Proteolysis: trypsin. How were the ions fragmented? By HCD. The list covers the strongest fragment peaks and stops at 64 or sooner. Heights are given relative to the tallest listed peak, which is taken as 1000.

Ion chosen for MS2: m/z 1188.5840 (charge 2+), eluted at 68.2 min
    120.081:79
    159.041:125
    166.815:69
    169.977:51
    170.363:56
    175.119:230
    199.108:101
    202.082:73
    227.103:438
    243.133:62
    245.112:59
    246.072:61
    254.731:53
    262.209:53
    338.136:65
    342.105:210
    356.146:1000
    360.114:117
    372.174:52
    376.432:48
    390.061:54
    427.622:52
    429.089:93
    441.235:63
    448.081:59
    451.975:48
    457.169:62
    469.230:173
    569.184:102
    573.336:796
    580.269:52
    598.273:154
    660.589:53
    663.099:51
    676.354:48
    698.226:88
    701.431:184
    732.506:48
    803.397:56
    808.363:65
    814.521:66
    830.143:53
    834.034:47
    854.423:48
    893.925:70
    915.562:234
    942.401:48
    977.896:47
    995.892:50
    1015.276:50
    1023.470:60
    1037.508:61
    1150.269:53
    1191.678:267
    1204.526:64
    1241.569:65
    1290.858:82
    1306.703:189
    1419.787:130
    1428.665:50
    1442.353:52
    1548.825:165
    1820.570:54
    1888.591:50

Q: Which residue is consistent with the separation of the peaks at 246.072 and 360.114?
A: The two peaks differ by 114.042; this matches asparagine (N), residue mass 114.043.

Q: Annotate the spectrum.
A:
* 120.08 = imm(F)
* 159.04 = b1
* 175.12 = y1
* 199.11 = internal-PE-CO
* 202.08 = internal-SN
* 227.10 = internal-PE
* 243.13 = internal-EI
* 246.07 = b2
* 338.14 = internal-PEE-H2O
* 342.11 = b3-H2O
* 356.15 = internal-PEE
* 360.11 = b3
* 372.17 = internal-EEI
* 457.17 = b4
* 469.23 = internal-PEEI
* 569.18 = b5-NH3
* 573.34 = y5
* 598.27 = internal-PEEIE
* 698.23 = b6-NH3
* 701.43 = y6
* 814.52 = y7
* 915.56 = y8
* 1191.68 = y10
* 1306.70 = y11
* 1419.79 = y12
* 1548.83 = y13

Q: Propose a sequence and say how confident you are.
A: [Carbamyl]-DSNPEEIEIDFETLKPSTLR (high)

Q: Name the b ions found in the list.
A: b1, b2, b3 and b4.

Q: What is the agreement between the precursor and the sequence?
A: Calculation gives m/z 1188.5819, hence an error of +1.8 ppm.